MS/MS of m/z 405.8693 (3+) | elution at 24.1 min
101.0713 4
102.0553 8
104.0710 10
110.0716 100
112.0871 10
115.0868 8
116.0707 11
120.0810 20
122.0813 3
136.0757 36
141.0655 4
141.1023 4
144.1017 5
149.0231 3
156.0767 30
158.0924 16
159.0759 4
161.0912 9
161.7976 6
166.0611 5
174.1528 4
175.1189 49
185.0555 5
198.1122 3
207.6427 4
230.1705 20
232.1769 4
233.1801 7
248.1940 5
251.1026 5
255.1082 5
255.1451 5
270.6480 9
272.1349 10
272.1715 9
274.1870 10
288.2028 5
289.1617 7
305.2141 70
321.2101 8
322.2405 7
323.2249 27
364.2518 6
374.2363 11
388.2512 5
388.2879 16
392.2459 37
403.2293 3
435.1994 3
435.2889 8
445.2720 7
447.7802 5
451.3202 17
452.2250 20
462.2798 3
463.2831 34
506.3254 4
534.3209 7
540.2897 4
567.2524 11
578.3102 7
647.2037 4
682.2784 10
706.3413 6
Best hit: (+304.21)-SAADDYNR (prob. 99%)
PTMs: a TMTpro tag on the N-terminus
Formula: C44[13C]7H79N13[15N]2O19
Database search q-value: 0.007
Protein match: Sorting nexin-6 (SNX6, Q9UNH7)
Neutral mass: 1214.586 Da
Labelled peaks: y_1 +R (175.1189) | y_2 +N (289.1617) | y_3 +Y (452.2250) | y_4 +D (567.2524) | y_5 +D (682.2784) | b_1 +(+304.21)-S (392.2459) | b_2 +A (463.2831) | b_3 +A (534.3209) | y_1-NH3 (158.0924) | y_2-NH3 (272.1349) | y_3-NH3 (435.1994) | b_2-H2O (445.2720) | a_1 (364.2518) | a_2 (435.2889) | a_3 (506.3254) | imm R-NH3 (112.0871) | imm Y (136.0757) | intact tag (305.2141)

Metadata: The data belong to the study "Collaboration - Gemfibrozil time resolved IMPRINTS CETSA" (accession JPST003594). Species: Homo sapiens. The sample: strain: PC3; fraction: 18. Cleaved with trypsin. Mass spectrometer: Q Exactive. Fragmentation method: HCD.